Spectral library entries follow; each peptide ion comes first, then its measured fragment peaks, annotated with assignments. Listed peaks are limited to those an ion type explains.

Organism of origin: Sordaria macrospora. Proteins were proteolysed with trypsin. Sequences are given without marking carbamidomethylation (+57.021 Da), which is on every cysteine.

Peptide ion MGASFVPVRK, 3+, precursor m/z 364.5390
84.081:33 <imm K-NH3>
101.071:33 <int. GA-CO>
104.053:295 <imm M>
120.081:809 <imm F>
129.066:34 <int. GA>
129.102:44 <y1-H2O>
189.069:26 <b2>
207.113:62 <int. SF-CO>
216.098:66 <int. GAS>
219.149:155 <int. FV-CO>
235.107:80 <int. SF>
247.145:27 <int. FV>
250.171:112 <y4++>
303.214:41 <y2>
329.128:40 <b4-H2O>
347.136:35 <b4>
353.230:53 <int. PVR>
402.282:67 <y3>
466.210:43 <a5>
476.195:36 <b5-H2O>
482.307:39 <y4-NH3>
494.207:42 <b5>
499.335:1000 <y4>
598.404:101 <y5>
745.465:62 <y6>
832.500:30 <y7>
Estimated confidence: 99%

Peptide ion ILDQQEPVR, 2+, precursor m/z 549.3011
86.097:1000 <imm L/I>
101.071:30 <imm Q>
175.119:88 <y1>
199.180:726 <a2>
201.123:12 <int. LD-CO>
227.175:233 <b2>
229.119:28 <int. LD>
244.092:50 <int. DQ>
342.201:60 <b3>
354.212:42 <y3-NH3>
357.176:14 <int. LDQ>
369.698:34 <y6-H2O++>
371.240:311 <y3>
372.151:22 <int. DQQ>
470.257:18 <b4>
482.271:26 <y4-H2O>
485.232:12 <int. LDQQ>
500.285:153 <y4>
501.192:17 <int. DQQE>
628.340:247 <y5>
738.387:25 <y6-H2O>
739.374:91 <y6-NH3>
756.398:251 <y6>
854.397:63 <y7-NH3>
871.425:944 <y7>
984.510:188 <y8>
Estimated confidence: 99%